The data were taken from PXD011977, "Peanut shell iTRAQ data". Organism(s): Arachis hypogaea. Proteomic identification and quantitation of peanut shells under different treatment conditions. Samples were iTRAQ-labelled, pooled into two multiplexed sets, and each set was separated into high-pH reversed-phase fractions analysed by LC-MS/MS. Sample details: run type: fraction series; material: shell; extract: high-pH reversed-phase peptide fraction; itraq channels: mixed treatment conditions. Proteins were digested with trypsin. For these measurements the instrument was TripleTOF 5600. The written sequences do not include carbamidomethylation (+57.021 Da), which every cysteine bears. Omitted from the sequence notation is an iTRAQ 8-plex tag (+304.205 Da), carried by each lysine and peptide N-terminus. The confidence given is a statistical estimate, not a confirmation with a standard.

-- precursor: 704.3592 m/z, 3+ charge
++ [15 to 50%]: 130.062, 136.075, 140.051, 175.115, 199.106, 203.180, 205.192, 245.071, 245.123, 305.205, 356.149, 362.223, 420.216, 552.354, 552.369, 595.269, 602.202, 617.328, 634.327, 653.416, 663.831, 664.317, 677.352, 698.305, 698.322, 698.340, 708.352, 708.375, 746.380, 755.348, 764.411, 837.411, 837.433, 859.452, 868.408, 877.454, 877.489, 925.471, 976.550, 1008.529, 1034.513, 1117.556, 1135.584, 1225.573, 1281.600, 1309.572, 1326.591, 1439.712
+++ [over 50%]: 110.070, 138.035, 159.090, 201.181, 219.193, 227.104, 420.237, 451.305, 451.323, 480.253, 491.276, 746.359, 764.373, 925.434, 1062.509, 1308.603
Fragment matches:
mz,ion
480.253,y4
764.373,b4
491.276,b2
159.090,imm(W)
746.380,b4-H2O
837.411,y7
877.489,b5
859.452,b5-H2O
677.352,b3
708.375,y6
976.550,b6
1135.584,y10
1117.556,y10-H2O
245.123,y2-NH3
Hits: {"GEWSIVQGLEIDAFSR": 0.99}
Modifications: only the fixed ones | Calculated monoisotopic mass: 2110.1002 Da | Mass error: -21.0 ppm | Share of listed intensity explained: 21% | Residues the ladder does not order: G1-E2, Q7-L9, I11-D12, A13-R16